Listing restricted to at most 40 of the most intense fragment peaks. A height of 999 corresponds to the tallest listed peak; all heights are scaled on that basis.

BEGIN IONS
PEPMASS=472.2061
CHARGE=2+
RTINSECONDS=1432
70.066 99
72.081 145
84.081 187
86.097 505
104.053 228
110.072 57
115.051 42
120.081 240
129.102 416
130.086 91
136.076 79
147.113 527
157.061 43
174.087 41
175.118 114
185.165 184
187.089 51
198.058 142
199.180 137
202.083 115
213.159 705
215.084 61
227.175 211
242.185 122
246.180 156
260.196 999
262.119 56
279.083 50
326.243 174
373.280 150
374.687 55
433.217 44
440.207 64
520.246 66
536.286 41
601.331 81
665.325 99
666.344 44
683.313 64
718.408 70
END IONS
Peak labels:
y1 175.118
y4 536.286
y5 665.325
b2 279.083
y5-CH4SO 601.331
b2-CH4SO 215.084
p-CH4SO++ 440.207
L/I immonium 86.097
M immonium 104.053
Candidate sequences:
* M[Oxidation]MEIM[Oxidation]TR | likely, 70%
* MM[Oxidation]EIM[Oxidation]TR | unlikely, 25%
The fragments leave the site open.
Protein match: Small ribosomal subunit protein eS1 (RPS3A, P61247); Location: 168-174; Organism: Homo sapiens

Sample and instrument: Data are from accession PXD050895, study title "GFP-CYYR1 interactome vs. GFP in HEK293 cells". The sample comes from Homo sapiens. Experimental condition: strain: HEK293; material: cell lysate; extract: GFP-Trap affinity pull-down. Protease used: trypsin. Acquisition details: instrument Q Exactive HF-X, fragmentation HCD.